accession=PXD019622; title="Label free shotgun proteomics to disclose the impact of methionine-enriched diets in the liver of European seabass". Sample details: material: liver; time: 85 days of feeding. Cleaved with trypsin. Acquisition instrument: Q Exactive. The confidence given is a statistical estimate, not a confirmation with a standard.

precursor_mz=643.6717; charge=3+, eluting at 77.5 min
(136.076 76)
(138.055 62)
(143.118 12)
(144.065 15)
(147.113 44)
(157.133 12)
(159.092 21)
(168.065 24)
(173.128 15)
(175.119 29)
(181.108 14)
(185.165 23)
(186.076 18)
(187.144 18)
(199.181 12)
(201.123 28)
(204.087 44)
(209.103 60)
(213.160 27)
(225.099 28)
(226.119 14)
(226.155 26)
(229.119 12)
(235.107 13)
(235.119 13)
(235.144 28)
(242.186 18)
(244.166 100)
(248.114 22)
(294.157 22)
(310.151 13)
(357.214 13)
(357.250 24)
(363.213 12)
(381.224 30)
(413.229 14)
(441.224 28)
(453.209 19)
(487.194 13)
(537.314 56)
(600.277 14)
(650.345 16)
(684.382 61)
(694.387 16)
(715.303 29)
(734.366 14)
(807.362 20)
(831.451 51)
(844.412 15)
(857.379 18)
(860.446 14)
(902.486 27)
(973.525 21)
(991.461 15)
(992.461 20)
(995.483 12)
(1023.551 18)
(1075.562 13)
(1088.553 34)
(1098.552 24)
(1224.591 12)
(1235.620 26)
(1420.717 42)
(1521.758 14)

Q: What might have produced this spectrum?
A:
  LKDISHFDAAFFGVHPK (very high)

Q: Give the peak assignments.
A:
147.11,y1+
226.16,y2-H2O+
242.19,b2+
244.17,y2+
294.16,GVH internal
357.21,b3+
363.21,y3-H2O+
381.22,y3+
441.22,FGVH internal
453.21,DISH internal
487.19,SHFD internal
537.31,y5+
684.38,y6+
694.39,b6+
831.45,y7+
844.41,y15++
902.49,y8+
973.53,y9+
1088.55,y10+
1098.55,b10+
1235.62,y11+

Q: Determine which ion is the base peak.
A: mz=244.166; ion=y2+; description=the last 2 residues (PK), charge 1+